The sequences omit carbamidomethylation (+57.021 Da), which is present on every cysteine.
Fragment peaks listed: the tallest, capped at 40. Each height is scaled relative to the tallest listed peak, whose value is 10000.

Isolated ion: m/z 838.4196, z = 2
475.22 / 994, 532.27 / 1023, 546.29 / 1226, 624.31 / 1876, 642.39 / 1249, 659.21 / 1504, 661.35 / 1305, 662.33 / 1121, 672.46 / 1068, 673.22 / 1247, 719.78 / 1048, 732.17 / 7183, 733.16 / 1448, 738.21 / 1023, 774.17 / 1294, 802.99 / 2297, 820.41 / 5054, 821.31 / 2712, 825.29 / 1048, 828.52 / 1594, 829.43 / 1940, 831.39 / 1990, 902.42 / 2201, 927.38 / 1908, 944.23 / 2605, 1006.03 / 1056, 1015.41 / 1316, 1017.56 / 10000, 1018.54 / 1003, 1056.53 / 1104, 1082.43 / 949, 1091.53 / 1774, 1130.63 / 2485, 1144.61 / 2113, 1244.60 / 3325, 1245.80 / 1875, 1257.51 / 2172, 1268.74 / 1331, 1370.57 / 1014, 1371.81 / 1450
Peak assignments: [(532.27, "y4"), (661.35, "y5"), (732.17, "y6"), (831.39, "y7"), (902.42, "y8"), (1017.56, "y9"), (1130.63, "y10"), (1244.60, "y11"), (802.99, "y15++"), (546.29, "b6"), (659.21, "b7"), (774.17, "b8"), (944.23, "b10"), (1015.41, "b11"), (1144.61, "b12"), (1257.51, "b13"), (1370.57, "b14"), (642.39, "b7-NH3"), (927.38, "b10-NH3"), (829.43, "parent-H2O++"), (733.16, "y6 13C"), (1018.54, "y9 13C"), (1245.80, "y11 13C")]
Matches:
1) ASDSANLDAVAELLMR (99%)
PTMs: none
Theoretical neutral mass: 1674.8247 Da
Share of listed intensity explained: 67%
Bond coverage: 11 of 15
Species: Ceratopteris richardii
Precursor neutral mass: 1674.825 Da

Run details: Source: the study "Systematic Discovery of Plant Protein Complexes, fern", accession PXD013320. Sample source (organism): Ceratopteris richardii. Recorded for this sample: run type: fraction series; material: frond extract; extract: native extract, size exclusion chromatography. Digest: trypsin. The instrument used was Orbitrap Fusion. Expect fragment mass errors of up to 0.5 m/z.